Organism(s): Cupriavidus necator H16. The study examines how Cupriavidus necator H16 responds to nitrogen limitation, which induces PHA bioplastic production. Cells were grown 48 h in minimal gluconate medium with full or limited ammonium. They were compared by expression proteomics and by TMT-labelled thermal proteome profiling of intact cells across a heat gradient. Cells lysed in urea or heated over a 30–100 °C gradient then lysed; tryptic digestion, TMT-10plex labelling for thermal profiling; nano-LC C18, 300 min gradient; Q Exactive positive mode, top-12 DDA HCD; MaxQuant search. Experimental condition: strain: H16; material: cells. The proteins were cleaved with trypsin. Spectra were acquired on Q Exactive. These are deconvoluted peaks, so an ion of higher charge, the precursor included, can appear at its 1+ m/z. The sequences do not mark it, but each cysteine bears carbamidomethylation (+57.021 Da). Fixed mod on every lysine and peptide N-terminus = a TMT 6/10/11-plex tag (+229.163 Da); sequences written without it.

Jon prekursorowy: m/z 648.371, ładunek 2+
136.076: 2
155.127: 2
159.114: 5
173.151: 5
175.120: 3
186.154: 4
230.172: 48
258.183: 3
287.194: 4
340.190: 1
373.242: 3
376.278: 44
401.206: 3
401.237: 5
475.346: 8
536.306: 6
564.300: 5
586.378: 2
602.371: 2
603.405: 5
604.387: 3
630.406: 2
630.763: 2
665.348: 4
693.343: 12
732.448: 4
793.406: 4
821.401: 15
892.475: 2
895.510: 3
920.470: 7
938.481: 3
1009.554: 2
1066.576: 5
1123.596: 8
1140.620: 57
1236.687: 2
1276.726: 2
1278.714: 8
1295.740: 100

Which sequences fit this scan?
GNYEQVK
Assignment confidence: 99%
Not ruled out: none

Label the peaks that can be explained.
imm Y at 136.076 | cleaved tag at 230.172 | b1 at 287.194 | a2 at 373.242 | y1 at 376.278 | b2 at 401.237 | y2 at 475.346 | a3 at 536.306 | b3 at 564.300 | y3-NH3 at 586.378 | y3 at 603.405 | a4 at 665.348 | b4 at 693.343 | y4 at 732.448 | a5 at 793.406 | b5 at 821.401 | a6 at 892.475 | y5 at 895.510 | b6 at 920.470 | y6 at 1009.554 | precursor at 1295.740

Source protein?
Aconitate hydratase (acnA, Q0K8F1), residues 610 to 616.